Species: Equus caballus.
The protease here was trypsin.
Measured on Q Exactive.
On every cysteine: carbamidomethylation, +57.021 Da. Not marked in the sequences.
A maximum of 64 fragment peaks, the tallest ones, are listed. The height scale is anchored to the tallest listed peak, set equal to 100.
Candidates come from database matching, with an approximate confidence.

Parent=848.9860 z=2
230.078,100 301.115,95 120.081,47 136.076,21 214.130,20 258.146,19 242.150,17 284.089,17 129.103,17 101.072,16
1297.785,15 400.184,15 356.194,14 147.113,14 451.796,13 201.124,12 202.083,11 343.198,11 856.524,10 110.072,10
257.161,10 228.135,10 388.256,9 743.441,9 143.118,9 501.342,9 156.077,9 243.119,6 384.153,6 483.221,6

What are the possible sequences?
NDAVTIQVLNQLIQK
ID confidence: very high, 99%

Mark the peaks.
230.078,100 [b2] 301.115,95 [b3] 120.081,47 [?] 136.076,21 [?] 214.130,20 [?] 258.146,19 [y2-NH3] 242.150,17 [internal IQ] 284.089,17 [b3-NH3] 129.103,17 [y1-H2O] 101.072,16 [imm Q]
1297.785,15 [y11] 400.184,15 [b4] 356.194,14 [internal LNQ] 147.113,14 [y1] 451.796,13 [?] 201.124,12 [internal VT] 202.083,11 [a2] 343.198,11 [internal TIQ] 856.524,10 [y7] 110.072,10 [?]
257.161,10 [y2-H2O] 228.135,10 [internal QV] 388.256,9 [y3] 743.441,9 [y6] 143.118,9 [?] 501.342,9 [y4] 156.077,9 [?] 243.119,6 [?] 384.153,6 [?] 483.221,6 [b5-H2O]

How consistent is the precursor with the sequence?
+3.2 ppm, based on a calculated m/z of 848.9832.